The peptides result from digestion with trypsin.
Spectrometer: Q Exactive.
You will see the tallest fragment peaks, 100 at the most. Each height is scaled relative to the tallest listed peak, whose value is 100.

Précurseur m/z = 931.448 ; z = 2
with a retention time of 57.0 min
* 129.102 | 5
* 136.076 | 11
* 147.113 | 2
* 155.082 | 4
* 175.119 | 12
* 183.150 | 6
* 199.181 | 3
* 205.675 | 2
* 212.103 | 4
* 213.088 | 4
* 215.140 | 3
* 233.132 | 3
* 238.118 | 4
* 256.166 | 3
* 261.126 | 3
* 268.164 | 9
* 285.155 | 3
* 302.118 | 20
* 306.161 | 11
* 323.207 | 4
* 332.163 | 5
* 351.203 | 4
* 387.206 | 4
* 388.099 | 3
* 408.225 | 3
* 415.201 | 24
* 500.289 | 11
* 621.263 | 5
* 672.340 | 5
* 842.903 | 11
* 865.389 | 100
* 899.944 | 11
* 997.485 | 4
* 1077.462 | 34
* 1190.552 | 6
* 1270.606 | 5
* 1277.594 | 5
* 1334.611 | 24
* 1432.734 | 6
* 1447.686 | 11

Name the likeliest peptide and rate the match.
{"LPGM[+15.9949]IGSLPDPFGEEMR": "99%"}

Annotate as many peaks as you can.
155.082 int. PG, 175.119 y(1), 183.150 a(2), 213.088 int. PD, 233.132 int. M[+15.9949]I-CO, 261.126 int. M[+15.9949]I, 268.164 b(3), 302.118 int. PGM[+15.9949], 306.161 y(2), 351.203 b(4)-CH4SO, 387.206 a(4), 415.201 b(4), 621.263 y(5), 672.340 b(7), 865.389 y(7), 997.485 b(10), 1077.462 y(9), 1190.552 y(10), 1277.594 y(11), 1334.611 y(12), 1447.686 y(13)